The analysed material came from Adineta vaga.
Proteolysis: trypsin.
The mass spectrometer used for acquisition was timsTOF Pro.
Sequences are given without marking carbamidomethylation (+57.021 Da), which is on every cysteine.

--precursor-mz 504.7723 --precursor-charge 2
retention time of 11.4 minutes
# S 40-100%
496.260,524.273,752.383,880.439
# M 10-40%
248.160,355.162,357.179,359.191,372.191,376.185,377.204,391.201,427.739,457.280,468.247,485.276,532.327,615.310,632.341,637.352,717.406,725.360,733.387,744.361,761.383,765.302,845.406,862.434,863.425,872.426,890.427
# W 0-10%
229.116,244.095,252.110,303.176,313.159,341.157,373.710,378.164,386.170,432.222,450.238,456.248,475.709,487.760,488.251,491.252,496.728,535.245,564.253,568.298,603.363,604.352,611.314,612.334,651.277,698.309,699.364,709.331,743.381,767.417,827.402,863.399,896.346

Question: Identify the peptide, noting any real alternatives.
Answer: KQDIFETK
Estimated confidence: 0.99

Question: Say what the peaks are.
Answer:
y6: 752.383
y7: 880.439
y4: 524.273
prec-NH3 2+: 496.260
b6: 761.383
b7: 862.434
y2: 248.160
y5: 637.352
y3: 377.204
y7-NH3: 863.425
b4-NH3: 468.247
b4: 485.276
y3-H2O: 359.191
internal-QDI: 357.179
b5-NH3: 615.310
b3-NH3: 355.162
b5: 632.341
a6: 733.387
b6-NH3: 744.361
b7-NH3: 845.406
b3: 372.191
a4: 457.280
internal-DIF: 376.185
b6-H2O: 743.381
internal-QD: 244.095
internal-FET: 378.164
internal-IFET: 491.252

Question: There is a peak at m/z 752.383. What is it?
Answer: The ion y6 gives the peak at m/z 752.383; it corresponds to the last 6 residues (DIFETK), charge 1+.

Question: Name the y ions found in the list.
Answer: y2, y3, y4, y5, y6 and y7.